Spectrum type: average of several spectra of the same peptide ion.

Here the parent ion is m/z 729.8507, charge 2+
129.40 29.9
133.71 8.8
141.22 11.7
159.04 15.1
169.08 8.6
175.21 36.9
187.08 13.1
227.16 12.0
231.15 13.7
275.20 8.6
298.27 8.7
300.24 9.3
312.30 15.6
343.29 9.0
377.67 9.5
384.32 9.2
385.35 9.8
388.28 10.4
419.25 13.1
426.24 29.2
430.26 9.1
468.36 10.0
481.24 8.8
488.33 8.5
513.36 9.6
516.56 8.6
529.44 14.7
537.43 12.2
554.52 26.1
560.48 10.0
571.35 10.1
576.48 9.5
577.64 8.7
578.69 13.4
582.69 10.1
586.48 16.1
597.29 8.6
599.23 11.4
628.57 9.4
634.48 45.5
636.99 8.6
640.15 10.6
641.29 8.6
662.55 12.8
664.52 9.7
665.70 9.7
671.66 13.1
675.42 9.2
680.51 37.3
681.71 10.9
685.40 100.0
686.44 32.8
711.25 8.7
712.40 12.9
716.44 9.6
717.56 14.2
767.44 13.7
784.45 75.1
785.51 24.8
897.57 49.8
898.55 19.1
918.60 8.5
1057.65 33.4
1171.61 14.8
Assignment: VSTNC[+57.0215]LVMQNHR
Chance of being right: 99%
Mods: carbamidomethylation on C5; Formula: C58H99N21O19S2; Monoisotopic mass: 1457.6868 Da; Explained intensity: 52%; Backbone bonds with an ion: 10 of 11; Residues whose order the peaks leave open: M8-Q9
Assigned peaks: b2-18 (169.08) | y1 (175.21) | b2 (187.08) | y2 (312.30) | b4-18 (384.32) | b4-17 (385.35) | y3 (426.24) | y8(2+) (529.44) | y9(2+) (586.48) | y10(2+) (636.99) | b6 (675.42) | y11(2+) (680.51) | y5 (685.40) | y5+i (686.44) | y6-17 (767.44) | y6 (784.45) | y6+i (785.51) | y7 (897.57) | y7+i (898.55) | y8 (1057.65) | y9 (1171.61)

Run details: Taxon: Zea mays. Method used for fragmentation: HCD. Fragment m/z values are accurate only to about 0.5.